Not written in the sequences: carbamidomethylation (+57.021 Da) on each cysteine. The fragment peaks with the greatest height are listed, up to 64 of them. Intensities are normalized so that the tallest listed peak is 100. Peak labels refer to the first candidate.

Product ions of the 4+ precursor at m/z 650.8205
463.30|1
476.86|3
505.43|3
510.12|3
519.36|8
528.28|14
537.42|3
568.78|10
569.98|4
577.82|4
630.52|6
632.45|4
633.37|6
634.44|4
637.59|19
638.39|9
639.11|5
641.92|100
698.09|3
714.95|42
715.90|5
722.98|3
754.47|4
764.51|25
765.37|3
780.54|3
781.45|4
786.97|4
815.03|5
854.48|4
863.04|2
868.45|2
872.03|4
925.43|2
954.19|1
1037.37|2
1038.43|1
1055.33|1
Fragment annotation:
528.28 → b9-18^2
714.95 → y12^2
764.51 → y13^2
815.03 → y14^2
872.03 → y15^2
Best candidate: EENK(+8)SDM(ox)NTVLNYIFSHAQVTK(+8)
Estimated confidence: 0.90
Other candidates: none
Elemental formula: C99[13C]12H174N26[15N]4O39S
Calculated monoisotopic mass: 2599.2559 Da
Precursor error: -1.2 ppm
Bond coverage: 4 of 21
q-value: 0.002
Order taken from the database: E1-M7, L11-K22

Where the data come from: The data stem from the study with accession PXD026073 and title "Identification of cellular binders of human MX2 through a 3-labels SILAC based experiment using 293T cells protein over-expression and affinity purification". The sample originates from Homo sapiens. Sample details: strain: 293T; material: cell lysate; extract: streptavidin affinity purification. The digesting enzyme was trypsin. MS used: LTQ Orbitrap Velos. Fragment tolerance: 0.5 m/z.